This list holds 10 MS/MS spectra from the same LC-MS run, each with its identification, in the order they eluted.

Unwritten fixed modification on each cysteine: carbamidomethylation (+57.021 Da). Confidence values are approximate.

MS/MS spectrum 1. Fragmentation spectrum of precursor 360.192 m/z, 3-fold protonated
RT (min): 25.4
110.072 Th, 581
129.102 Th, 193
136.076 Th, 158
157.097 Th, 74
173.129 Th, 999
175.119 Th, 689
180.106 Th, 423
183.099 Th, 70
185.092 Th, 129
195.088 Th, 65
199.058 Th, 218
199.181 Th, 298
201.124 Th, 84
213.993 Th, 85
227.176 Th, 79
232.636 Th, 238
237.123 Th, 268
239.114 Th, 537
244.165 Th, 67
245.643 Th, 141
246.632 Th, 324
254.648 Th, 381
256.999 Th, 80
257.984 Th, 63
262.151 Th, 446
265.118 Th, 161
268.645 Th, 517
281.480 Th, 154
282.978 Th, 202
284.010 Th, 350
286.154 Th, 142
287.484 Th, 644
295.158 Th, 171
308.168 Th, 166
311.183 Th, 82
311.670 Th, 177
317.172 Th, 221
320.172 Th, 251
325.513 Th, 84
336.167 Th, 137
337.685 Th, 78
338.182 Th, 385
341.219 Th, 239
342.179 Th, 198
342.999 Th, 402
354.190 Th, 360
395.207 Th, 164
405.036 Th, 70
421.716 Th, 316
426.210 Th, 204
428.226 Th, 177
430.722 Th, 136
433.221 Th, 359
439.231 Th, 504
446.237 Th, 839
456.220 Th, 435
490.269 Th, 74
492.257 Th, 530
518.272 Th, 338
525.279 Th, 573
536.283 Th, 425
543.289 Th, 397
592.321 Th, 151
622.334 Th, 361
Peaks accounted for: 110.072 (immonium H), 157.097 (int. PS-CO), 173.129 (a2), 175.119 (y1), 180.106 (y3^2+), 185.092 (int. PS), 201.124 (b2), 239.114 (int. HT), 262.151 (y2), 268.645 (b5^2+), 308.168 (b6-H2O^2+), 311.670 (y6-H2O^2+), 317.172 (b6^2+), 320.172 (b3-H2O), 336.167 (int. HTP), 338.182 (b3), 342.179 (y3-NH3), 354.190 (p-H2O^3+), 428.226 (y4-H2O), 430.722 (y8-H2O^2+), 433.221 (int. HTPP), 439.231 (b4), 446.237 (y4), 518.272 (b5-H2O), 525.279 (y5-H2O), 536.283 (b5), 543.289 (y5), 622.334 (y6-H2O)
Proposed sequence: SLHTPPSPSR
Match confidence: 99%
Lower-ranked matches: none in contention
Calculated mass: 1077.5567 Da
Backbone bonds with an ion: 8 of 9
Residues whose order the peaks leave open: S1-L2

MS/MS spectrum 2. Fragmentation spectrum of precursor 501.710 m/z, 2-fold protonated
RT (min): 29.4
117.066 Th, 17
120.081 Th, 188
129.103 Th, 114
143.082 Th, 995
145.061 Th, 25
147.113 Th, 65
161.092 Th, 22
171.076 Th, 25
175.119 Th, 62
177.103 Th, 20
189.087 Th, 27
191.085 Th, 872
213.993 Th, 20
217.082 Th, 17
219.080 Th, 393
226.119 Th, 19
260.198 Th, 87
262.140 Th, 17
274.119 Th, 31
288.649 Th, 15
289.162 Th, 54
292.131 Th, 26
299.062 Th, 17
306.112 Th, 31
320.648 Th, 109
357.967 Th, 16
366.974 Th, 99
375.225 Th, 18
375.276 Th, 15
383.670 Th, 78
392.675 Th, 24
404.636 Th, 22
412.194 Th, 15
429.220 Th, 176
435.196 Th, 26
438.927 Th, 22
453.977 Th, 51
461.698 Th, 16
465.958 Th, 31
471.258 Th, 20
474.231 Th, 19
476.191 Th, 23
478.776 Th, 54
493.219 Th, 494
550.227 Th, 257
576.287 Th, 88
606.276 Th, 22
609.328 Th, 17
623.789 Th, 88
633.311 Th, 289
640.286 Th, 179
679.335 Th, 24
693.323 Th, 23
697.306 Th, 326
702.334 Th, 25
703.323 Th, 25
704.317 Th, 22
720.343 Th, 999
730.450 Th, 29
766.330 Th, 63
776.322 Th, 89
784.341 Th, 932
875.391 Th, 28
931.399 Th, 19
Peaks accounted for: 117.066 (int. SG-CO), 120.081 (immonium F), 145.061 (int. SG), 175.119 (y1), 191.085 (a2), 219.080 (b2), 274.119 (int. SGF-H2O), 288.649 (y5-CH4SO^2+), 289.162 (y2), 292.131 (int. SGF), 306.112 (b3), 320.648 (y5^2+), 383.670 (y7-H2O^2+), 392.675 (y7^2+), 429.220 (y4-CH4SO), 476.191 (y4-NH3), 493.219 (y4), 576.287 (y5-CH4SO), 633.311 (y6-CH4SO), 640.286 (y5), 697.306 (y6), 720.343 (y7-CH4SO), 766.330 (y7-H2O), 784.341 (y7)
Proposed sequence: SMSGFGM[+15.9949]NR
Match confidence: 99%
Lower-ranked matches: none in contention
Calculated mass: 1001.4059 Da
Backbone bonds with an ion: 6 of 8
Residues whose order the peaks leave open: S1-M2, G6-M7

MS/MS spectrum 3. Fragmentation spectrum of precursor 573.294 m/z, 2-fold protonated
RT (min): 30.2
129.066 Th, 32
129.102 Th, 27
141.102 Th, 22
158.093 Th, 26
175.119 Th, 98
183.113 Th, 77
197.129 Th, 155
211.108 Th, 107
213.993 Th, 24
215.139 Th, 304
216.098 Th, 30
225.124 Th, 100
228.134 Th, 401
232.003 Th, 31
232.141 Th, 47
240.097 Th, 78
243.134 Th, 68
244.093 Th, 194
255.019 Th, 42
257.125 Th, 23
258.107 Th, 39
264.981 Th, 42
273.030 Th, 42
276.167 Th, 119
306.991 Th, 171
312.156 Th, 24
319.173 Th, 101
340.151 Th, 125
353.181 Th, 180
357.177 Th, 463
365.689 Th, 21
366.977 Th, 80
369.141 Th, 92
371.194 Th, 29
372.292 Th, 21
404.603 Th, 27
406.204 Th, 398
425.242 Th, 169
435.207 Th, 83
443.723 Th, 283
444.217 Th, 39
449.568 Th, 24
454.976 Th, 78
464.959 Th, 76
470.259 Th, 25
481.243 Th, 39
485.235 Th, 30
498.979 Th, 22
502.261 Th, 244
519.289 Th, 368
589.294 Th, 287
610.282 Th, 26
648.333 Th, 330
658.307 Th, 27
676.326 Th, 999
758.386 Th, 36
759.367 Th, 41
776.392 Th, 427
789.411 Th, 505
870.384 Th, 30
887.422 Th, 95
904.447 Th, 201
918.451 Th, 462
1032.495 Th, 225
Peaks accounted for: 158.093 (y1-NH3), 175.119 (y1), 211.108 (b2-NH3), 215.139 (int. EL-CO), 216.098 (int. NE-CO), 225.124 (int. EL-H2O), 228.134 (b2), 243.134 (int. EL), 244.093 (int. NE), 276.167 (y2), 340.151 (b3-NH3), 357.177 (b3), 470.259 (b4), 485.235 (y4-NH3), 502.261 (y4), 589.294 (y5), 676.326 (y6), 789.411 (y7), 918.451 (y8), 1032.495 (y9)
Proposed sequence: INELSSPETR
Match confidence: 99%
Lower-ranked matches: none in contention
Calculated mass: 1144.5724 Da
Backbone bonds with an ion: 8 of 9
Residues whose order the peaks leave open: P7-E8

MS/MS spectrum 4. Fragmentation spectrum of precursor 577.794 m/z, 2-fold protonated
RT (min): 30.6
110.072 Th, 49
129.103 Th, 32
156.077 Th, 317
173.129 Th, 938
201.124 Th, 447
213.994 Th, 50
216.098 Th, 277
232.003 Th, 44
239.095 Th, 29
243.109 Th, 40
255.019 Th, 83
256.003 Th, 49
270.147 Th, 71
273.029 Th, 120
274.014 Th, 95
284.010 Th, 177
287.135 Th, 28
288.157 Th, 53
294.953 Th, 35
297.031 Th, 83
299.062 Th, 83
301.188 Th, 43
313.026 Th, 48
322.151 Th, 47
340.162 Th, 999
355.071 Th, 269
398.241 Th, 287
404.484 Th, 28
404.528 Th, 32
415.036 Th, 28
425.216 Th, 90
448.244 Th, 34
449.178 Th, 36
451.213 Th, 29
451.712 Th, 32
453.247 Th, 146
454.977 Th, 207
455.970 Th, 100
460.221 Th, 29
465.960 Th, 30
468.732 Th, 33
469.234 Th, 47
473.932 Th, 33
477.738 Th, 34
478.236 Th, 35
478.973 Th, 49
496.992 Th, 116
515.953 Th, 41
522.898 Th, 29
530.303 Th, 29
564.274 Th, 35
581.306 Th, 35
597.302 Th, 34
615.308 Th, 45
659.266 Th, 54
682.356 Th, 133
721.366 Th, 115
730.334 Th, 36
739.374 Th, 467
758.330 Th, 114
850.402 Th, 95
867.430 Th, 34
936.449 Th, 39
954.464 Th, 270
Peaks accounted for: 110.072 (immonium H), 156.077 (y1), 173.129 (a2), 201.124 (b2), 216.098 (int. SQ), 243.109 (y2), 270.147 (b3-H2O), 287.135 (int. QGT), 288.157 (b3), 322.151 (y3-H2O), 340.162 (y3), 425.216 (y8-H2O^2+), 453.247 (y4), 468.732 (y9-H2O^2+), 477.738 (y9^2+), 478.236 (y9^2+ isotope), 564.274 (y5-NH3), 581.306 (y5), 682.356 (y6), 721.366 (y7-H2O), 739.374 (y7), 850.402 (y8-NH3), 867.430 (y8), 936.449 (y9-H2O), 954.464 (y9)
Proposed sequence: SLSQGTQLPSH
Match confidence: 99%
Lower-ranked matches: none in contention
Calculated mass: 1153.5728 Da
Backbone bonds with an ion: 9 of 10
Residues whose order the peaks leave open: S1-L2
Likely also present: MEGGHFVPPGK (2+), giving 301.188 (y3), 398.241 (y4), 659.266 (b6), 758.330 (b7)

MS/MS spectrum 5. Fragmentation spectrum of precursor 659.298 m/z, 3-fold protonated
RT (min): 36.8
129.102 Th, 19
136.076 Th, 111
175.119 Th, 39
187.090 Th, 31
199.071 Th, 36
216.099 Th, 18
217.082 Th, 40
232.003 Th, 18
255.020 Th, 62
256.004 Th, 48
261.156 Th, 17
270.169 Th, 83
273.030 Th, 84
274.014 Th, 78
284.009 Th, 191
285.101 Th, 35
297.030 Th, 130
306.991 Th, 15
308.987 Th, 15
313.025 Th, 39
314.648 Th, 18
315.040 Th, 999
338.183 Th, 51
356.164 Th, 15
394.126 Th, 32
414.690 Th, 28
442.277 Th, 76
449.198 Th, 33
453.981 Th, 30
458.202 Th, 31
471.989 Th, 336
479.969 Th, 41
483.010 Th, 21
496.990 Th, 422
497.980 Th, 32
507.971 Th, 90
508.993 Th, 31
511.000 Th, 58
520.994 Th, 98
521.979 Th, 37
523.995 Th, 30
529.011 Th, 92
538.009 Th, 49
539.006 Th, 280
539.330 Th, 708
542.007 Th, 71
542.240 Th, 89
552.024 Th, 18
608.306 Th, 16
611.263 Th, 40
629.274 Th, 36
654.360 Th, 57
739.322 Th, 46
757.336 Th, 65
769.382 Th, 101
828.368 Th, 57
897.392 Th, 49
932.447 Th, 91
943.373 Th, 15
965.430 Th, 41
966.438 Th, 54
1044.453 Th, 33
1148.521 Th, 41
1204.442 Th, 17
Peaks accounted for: 136.076 (immonium Y), 175.119 (y1), 270.169 (y5^2+), 285.101 (b2), 394.126 (int. YDD), 414.690 (b8^2+), 442.277 (y4), 449.198 (b9-H2O^2+), 458.202 (b9^2+), 539.330 (y5), 542.240 (b5), 611.263 (b6-H2O), 629.274 (b6), 654.360 (y6), 739.322 (b7-H2O), 757.336 (b7), 769.382 (y7), 828.368 (b8), 897.392 (b9-H2O), 932.447 (y8), 1044.453 (b10), 1148.521 (y10)
Proposed sequence: M[+15.9949]HSGISQASEYDDPPGLR
Match confidence: 99%
Lower-ranked matches: none in contention
Calculated mass: 1974.8742 Da
Backbone bonds with an ion: 12 of 17
Residues whose order the peaks leave open: M1-H2, S3-I5, P15-L17

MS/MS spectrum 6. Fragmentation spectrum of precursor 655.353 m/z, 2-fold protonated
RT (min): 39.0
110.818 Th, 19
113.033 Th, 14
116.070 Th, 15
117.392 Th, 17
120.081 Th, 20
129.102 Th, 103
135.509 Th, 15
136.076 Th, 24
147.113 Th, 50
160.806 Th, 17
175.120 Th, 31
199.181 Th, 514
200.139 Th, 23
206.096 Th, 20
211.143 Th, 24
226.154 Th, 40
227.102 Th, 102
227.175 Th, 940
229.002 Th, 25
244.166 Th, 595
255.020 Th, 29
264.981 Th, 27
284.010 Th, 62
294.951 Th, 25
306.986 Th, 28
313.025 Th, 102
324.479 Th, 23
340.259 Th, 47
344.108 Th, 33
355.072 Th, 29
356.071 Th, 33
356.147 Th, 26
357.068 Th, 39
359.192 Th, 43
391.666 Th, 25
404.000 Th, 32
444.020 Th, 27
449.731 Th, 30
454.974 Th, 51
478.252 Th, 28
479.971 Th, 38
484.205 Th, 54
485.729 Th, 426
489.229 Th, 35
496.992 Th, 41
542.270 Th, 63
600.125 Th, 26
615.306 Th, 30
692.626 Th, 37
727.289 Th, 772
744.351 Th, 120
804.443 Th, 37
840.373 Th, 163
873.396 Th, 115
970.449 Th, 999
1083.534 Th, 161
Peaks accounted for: 129.102 (y1-H2O), 147.113 (y1), 199.181 (a2), 211.143 (int. LP), 226.154 (y2-H2O), 227.102 (int. PE), 227.175 (b2), 244.166 (y2), 340.259 (b3), 356.147 (int. PEE), 359.192 (y3), 484.205 (int. PEEQ), 485.729 (y8^2+), 542.270 (y9^2+), 615.306 (y5), 727.289 (int. PEEQQD), 744.351 (y6), 873.396 (y7), 970.449 (y8), 1083.534 (y9)
Proposed sequence: LLLPEEQQDPK
Match confidence: 99%
Lower-ranked matches: none in contention
Calculated mass: 1308.6925 Da
Backbone bonds with an ion: 8 of 10
Residues whose order the peaks leave open: none

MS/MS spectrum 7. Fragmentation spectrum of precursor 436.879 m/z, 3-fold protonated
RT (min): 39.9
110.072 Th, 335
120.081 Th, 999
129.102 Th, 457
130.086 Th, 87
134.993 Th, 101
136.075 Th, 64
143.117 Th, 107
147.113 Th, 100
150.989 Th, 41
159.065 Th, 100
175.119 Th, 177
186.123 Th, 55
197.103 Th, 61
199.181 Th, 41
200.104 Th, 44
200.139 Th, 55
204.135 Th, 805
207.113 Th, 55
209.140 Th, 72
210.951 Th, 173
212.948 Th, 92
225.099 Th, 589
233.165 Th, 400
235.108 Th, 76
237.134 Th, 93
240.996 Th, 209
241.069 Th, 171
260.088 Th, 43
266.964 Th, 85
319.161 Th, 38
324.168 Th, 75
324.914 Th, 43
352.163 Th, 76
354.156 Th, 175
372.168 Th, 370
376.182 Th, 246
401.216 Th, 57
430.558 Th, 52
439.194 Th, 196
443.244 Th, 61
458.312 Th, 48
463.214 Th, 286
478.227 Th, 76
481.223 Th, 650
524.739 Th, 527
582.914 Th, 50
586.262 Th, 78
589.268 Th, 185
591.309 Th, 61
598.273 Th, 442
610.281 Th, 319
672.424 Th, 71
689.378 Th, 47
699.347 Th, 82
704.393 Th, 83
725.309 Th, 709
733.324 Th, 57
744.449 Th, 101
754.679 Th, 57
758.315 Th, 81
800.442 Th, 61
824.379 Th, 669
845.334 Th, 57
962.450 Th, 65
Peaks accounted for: 110.072 (immonium H), 120.081 (immonium F), 129.102 (y1-H2O), 130.086 (y1-NH3), 147.113 (y1), 186.123 (y2-H2O), 197.103 (int. SH-CO), 204.135 (y2), 207.113 (int. FS-CO), 209.140 (int. HV-CO), 225.099 (int. SH), 233.165 (a2), 235.108 (int. FS), 237.134 (int. HV), 260.088 (int. SGD), 319.161 (y3), 324.168 (int. SHV), 352.163 (int. HVD), 354.156 (y7-H2O^2+), 372.168 (int. FSH), 376.182 (y4), 439.194 (int. SHVD), 463.214 (y5), 481.223 (y9^2+), 524.739 (y10^2+), 589.268 (y11-H2O^2+), 598.273 (y11^2+), 610.281 (y6), 699.347 (b6), 725.309 (y7), 824.379 (y8)
Proposed sequence: LFSHVDFSGDGK
Match confidence: 99%
Lower-ranked matches: none in contention
Calculated mass: 1307.6146 Da
Backbone bonds with an ion: 11 of 11
Residues whose order the peaks leave open: none

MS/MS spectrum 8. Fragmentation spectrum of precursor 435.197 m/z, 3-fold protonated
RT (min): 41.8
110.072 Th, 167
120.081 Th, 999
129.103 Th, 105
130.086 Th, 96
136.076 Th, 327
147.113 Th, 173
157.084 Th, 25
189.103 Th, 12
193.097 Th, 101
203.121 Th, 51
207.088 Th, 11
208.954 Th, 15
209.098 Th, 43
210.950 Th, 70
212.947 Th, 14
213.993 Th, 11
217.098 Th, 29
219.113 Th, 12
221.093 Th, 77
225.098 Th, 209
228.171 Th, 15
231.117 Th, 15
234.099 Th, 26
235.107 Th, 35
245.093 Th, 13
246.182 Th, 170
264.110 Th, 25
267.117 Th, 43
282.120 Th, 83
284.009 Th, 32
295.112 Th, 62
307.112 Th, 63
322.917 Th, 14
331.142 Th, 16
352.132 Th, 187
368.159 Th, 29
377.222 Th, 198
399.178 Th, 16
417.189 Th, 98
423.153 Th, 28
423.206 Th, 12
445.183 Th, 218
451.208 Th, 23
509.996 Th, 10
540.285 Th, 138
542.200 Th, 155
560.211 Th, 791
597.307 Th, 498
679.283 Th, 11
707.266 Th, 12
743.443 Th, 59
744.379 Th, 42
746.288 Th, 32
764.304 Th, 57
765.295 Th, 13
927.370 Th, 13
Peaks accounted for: 110.072 (immonium H), 120.081 (immonium F), 129.103 (y1-H2O), 130.086 (y1-NH3), 136.076 (immonium Y), 147.113 (y1), 193.097 (int. GY-CO), 203.121 (int. MV-CO), 207.088 (b2-H2O), 221.093 (int. GY), 225.098 (b2), 228.171 (y2-H2O), 231.117 (int. MV), 246.182 (y2), 264.110 (b3-H2O), 267.117 (int. YM-CO), 282.120 (b3), 295.112 (int. YM), 352.132 (int. GYM), 368.159 (int. FGY), 377.222 (y3), 417.189 (a4), 423.153 (int. SGYD), 445.183 (b4), 540.285 (y4), 542.200 (b5-H2O), 560.211 (b5), 597.307 (y5), 744.379 (y6), 746.288 (b7-H2O), 764.304 (b7), 927.370 (b8)
Proposed sequence: HSGYDFGYMVK
Match confidence: 99%
Lower-ranked matches: none in contention
Calculated mass: 1302.5703 Da
Backbone bonds with an ion: 9 of 10
Residues whose order the peaks leave open: H1-S2

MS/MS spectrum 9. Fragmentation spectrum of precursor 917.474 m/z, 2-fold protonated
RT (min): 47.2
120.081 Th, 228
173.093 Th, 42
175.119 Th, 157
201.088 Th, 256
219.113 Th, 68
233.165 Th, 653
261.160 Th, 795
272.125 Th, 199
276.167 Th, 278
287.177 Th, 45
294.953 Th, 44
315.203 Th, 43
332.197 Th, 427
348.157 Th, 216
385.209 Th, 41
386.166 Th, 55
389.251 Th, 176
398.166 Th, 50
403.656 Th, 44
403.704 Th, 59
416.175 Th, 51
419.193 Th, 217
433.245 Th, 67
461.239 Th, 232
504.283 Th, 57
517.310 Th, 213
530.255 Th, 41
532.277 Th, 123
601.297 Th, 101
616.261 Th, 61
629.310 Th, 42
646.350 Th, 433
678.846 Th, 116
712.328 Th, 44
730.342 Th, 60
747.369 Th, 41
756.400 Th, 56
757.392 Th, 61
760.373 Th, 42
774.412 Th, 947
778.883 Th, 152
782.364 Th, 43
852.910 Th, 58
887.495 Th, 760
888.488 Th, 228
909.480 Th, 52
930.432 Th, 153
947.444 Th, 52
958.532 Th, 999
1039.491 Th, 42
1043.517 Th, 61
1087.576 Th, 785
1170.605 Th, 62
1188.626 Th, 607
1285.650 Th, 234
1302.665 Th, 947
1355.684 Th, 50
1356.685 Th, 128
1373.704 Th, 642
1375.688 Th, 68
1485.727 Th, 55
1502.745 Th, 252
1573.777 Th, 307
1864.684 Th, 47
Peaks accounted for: 120.081 (immonium F), 173.093 (int. AE-CO), 175.119 (y1), 201.088 (int. AE), 219.113 (int. FA), 233.165 (a2), 261.160 (b2), 272.125 (int. AEA), 276.167 (y2), 332.197 (b3), 348.157 (int. FAE), 386.166 (int. QEQ), 389.251 (y3), 416.175 (int. EANT), 419.193 (int. FAEA), 433.245 (a4), 461.239 (b4), 504.283 (a5), 517.310 (y4), 532.277 (b5), 646.350 (y5), 678.846 (y12-NH3^2+), 730.342 (b7-NH3), 747.369 (b7), 756.400 (y6-H2O), 774.412 (y6), 778.883 (y14-NH3^2+), 887.495 (y7), 947.444 (b9), 958.532 (y8), 1087.576 (y9), 1170.605 (y10-H2O), 1188.626 (y10), 1285.650 (y11-NH3), 1302.665 (y11), 1355.684 (y12-H2O), 1356.685 (y12-NH3), 1373.704 (y12), 1485.727 (y13-NH3), 1502.745 (y13), 1573.777 (y14)
Proposed sequence: LFAEANTEAIQEQITR
Match confidence: 99%
Lower-ranked matches: none in contention
Calculated mass: 1832.9268 Da
Backbone bonds with an ion: 14 of 15
Residues whose order the peaks leave open: L1-F2

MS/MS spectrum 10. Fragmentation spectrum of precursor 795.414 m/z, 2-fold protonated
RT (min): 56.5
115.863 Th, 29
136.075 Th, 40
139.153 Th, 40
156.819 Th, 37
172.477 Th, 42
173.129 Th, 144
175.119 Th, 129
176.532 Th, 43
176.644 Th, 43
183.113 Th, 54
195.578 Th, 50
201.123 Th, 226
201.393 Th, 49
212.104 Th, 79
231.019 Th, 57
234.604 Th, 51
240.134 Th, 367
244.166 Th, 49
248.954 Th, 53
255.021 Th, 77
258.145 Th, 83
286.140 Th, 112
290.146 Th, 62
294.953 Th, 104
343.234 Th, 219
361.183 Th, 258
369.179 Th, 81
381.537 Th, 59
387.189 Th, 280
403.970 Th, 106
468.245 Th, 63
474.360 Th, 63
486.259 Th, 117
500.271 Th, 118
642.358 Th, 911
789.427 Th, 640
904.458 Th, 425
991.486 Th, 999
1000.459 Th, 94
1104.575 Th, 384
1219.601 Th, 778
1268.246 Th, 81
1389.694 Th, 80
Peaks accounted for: 173.129 (a2), 175.119 (y1), 183.113 (b2-H2O), 201.123 (b2), 240.134 (b3-H2O), 258.145 (b3), 286.140 (int. GLD), 290.146 (y2), 361.183 (y3), 387.189 (int. TGLD), 468.245 (b5-H2O), 486.259 (b5), 642.358 (y6), 789.427 (y7), 904.458 (y8), 991.486 (y9), 1104.575 (y10), 1219.601 (y11), 1389.694 (y13)
Proposed sequence: VTGLDLSDFPALADR
Match confidence: 99%
Lower-ranked matches: none in contention
Calculated mass: 1588.8097 Da
Backbone bonds with an ion: 11 of 14
Residues whose order the peaks leave open: V1-T2, P10-L12

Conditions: Sampled organism(s): Homo sapiens. The technique used to fragment the peptides was HCD.